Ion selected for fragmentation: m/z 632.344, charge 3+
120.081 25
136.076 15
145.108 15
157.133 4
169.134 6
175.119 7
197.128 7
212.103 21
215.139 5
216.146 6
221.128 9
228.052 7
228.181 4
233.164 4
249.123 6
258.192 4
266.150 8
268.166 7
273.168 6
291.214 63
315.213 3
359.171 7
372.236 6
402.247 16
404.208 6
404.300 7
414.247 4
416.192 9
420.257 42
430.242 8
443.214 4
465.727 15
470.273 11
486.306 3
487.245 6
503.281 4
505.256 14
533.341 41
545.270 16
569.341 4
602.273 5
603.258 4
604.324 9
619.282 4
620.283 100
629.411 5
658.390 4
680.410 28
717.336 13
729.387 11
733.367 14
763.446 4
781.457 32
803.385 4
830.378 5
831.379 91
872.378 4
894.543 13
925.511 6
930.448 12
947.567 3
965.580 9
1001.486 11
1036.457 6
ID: [iTRAQ4plex]-QMTDPNVALTFLEK[iTRAQ4plex]
ID confidence: 0.99
Modifications: an iTRAQ 4-plex tag on the N-terminus and an iTRAQ 4-plex tag on K14 | Molecular formula: C79[13C]6H139N19[15N]2O25S | Calculated mass: 1894.0114 Da | Explained intensity: 72% | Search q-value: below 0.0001 | Protein: 26S proteasome non-ATPase regulatory subunit 13 (Psmd13, Q9WVJ2) | Location: 86-99 | Protein's organism: Mus musculus | Observed mass: 1894.010 Da | Stretches of unproven order: none
Explained peaks: 120.081 imm(F) | 145.108 intact tag | 197.128 int(LT-H2O) | 212.103 int(PN) | 215.139 int(LT) | 221.128 int(TF-CO) | 249.123 int(TF) | 273.168 b1 | 291.214 y1 | 402.247 y2-H2O | 404.208 b2 | 420.257 y2 | 487.245 b3-H2O | 505.256 b3 | 533.341 y3 | 602.273 b4-H2O | 603.258 b4-NH3 | 620.283 b4 | 680.410 y4 | 717.336 b5 | 763.446 y5-H2O | 781.457 y5 | 803.385 a6 | 831.379 b6 | 894.543 y6 | 930.448 b7 | 947.567 y7-H2O | 965.580 y7 | 1001.486 b8

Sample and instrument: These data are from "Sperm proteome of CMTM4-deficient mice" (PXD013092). Species of origin: Mus musculus. The sample: material: sperm; itraq mix: Cmtm4 knockout and wild type. Proteolysis: trypsin. Instrument used: Q Exactive.